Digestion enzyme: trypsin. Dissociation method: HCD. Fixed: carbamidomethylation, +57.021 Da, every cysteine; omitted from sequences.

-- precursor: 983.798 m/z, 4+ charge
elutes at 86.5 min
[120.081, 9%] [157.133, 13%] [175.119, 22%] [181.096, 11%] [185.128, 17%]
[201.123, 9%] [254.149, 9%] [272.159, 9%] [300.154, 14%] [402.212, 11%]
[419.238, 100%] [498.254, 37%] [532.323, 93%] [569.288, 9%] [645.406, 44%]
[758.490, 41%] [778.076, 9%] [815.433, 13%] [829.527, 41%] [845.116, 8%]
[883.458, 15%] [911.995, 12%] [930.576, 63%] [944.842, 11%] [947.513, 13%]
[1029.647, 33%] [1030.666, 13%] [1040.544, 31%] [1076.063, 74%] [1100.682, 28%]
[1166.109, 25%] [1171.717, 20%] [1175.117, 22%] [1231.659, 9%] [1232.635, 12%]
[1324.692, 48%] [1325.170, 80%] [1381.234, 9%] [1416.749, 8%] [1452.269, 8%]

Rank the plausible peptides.
1. ALSPLEEWLRLHTYLAGEAPTLADLAAVTALLLPFR, 99%

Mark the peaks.
Imm-F: 120.081
a(2): 157.133
y(1): 175.119
b(2): 185.128
int. LS: 201.123
b(3)-H2O: 254.149
b(3): 272.159
int. LAD: 300.154
y(3)-NH3: 402.212
y(3): 419.238
int. PTLAD: 498.254
y(4): 532.323
y(5): 645.406
y(6): 758.490
y(7): 829.527
b(23)+++: 845.116
b(24)+++: 883.458
b(15)++: 911.995
y(8): 930.576
b(26)+++: 944.842
b(16)++: 947.513
y(9): 1029.647
b(18)++: 1040.544
b(19)++: 1076.063
y(10): 1100.682
b(21)-H2O++: 1166.109
y(11): 1171.717
b(21)++: 1175.117
b(22)++: 1231.659
b(24)++: 1324.692
b(25)++: 1381.234
b(26)++: 1416.749
b(27)++: 1452.269

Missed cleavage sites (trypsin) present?
1 (after R10).

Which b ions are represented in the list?
b2, b3, b15, b16, b18, b19, b21, b22, b23, b24, b25, b26 and b27.

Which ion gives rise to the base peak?
The m/z 419.238 peak is y(3), meaning the last 3 residues (PFR), charge 1+.

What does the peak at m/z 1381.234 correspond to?
m/z 1381.234 = b(25)++; the first 25 residues (ALSPLEEWLRLHTYLAGEAPTLADL), charge 2+.